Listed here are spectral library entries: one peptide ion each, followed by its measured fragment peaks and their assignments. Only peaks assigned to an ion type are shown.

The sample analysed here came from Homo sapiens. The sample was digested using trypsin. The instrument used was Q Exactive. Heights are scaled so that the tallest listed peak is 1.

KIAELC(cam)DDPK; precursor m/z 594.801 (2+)
x=147.113 y=0.166 [y1] | x=226.154 y=0.165 [y2-H2O] | x=242.186 y=0.024 [b2] | x=244.165 y=1.000 [y2] | x=359.194 y=0.028 [y3] | x=391.091 y=0.094 [int. C(cam)DD] | x=504.177 y=0.073 [int. LC(cam)DD] | x=555.346 y=0.029 [b5]
x=634.258 y=0.027 [y5] | x=747.338 y=0.088 [y6] | x=876.380 y=0.037 [y7] | x=917.442 y=0.064 [a8] | x=928.410 y=0.029 [b8-NH3] | x=945.431 y=0.794 [b8] | x=947.414 y=0.876 [y8] | x=1060.510 y=0.324 [y9]
Confidence in the match: 0.99

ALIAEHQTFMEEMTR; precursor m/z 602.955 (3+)
x=157.133 y=0.464 [a2] | x=175.119 y=0.153 [y1] | x=185.128 y=0.266 [b2] | x=199.180 y=0.090 [int. LI-CO] | x=227.174 y=0.022 [int. LI] | x=249.098 y=0.058 [int. EH-H2O] | x=266.124 y=0.080 [int. HQ] | x=267.108 y=0.063 [int. EH]
x=276.166 y=0.039 [y2] | x=298.212 y=0.034 [b3] | x=338.145 y=0.082 [int. AEH] | x=407.205 y=0.116 [y3] | x=451.227 y=0.037 [int. IAEH] | x=466.205 y=0.056 [int. AEHQ] | x=536.247 y=0.259 [y4] | x=665.289 y=0.462 [y5]
x=719.812 y=0.024 [y11++] | x=746.327 y=0.040 [y12-H2O++] | x=746.818 y=0.053 [y12-NH3++] | x=755.317 y=0.264 [y12++] | x=796.328 y=0.385 [y6] | x=864.452 y=0.109 [b8] | x=943.391 y=0.250 [y7] | x=993.515 y=0.037 [b9-H2O]
x=1011.523 y=0.027 [b9] | x=1044.443 y=0.454 [y8] | x=1172.501 y=0.377 [y9] | x=1292.546 y=0.075 [y10-NH3] | x=1309.555 y=0.392 [y10] | x=1622.725 y=1.000 [y13]
Confidence in the match: 0.99